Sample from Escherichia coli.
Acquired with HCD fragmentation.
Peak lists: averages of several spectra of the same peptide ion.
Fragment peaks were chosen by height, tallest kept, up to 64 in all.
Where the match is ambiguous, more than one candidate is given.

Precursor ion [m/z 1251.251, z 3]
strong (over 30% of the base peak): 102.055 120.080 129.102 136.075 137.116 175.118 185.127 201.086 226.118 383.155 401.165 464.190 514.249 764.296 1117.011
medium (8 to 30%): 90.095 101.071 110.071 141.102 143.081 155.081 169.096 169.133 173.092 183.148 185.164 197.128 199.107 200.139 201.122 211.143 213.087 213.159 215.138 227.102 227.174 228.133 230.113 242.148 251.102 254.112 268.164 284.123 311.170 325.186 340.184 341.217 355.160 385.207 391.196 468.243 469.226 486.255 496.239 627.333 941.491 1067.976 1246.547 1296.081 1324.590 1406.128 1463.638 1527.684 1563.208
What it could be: {"EAAEILAKDYGVGSDVYSVTSFTELARDGQDC(cam)ER": 0.90}
Mods: carbamidomethylation on C32 | Bonds covered: 14 of 33 | Protein match: Pyruvate dehydrogenase E1 component (aceE, P0AFG8) | Species: Escherichia coli | Order taken from the database: E1-A2, A3-E4, G13-D15, V16-D28, G29-D31, C32-E33
Fragment assignments: 175.118 (y1); 464.190 (y3); 764.296 (y6); 1117.011 (y19++); 1246.547 (y22++); 1296.081 (y23++); 1324.590 (y24++); 1406.128 (y25++); 1463.638 (y26++); 1527.684 (y27++); 1563.208 (y28++); 201.086 (b2); 401.165 (b4); 514.249 (b5); 627.333 (b6); 941.491 (b9); 254.112 (b3-H2O); 383.155 (b4-H2O); 496.239 (b5-H2O); 102.055 (a1); 173.092 (a2); 486.255 (a5); 143.081 (int. AA); 185.127 (int. LA); 200.139 (int. AK); 201.122 (int. VT); 227.174 (int. IL); 251.102 (int. YS); 385.207 (int. AAEI); 101.071 (Imm-Q); 120.080 (Imm-F); 136.075 (Imm-Y)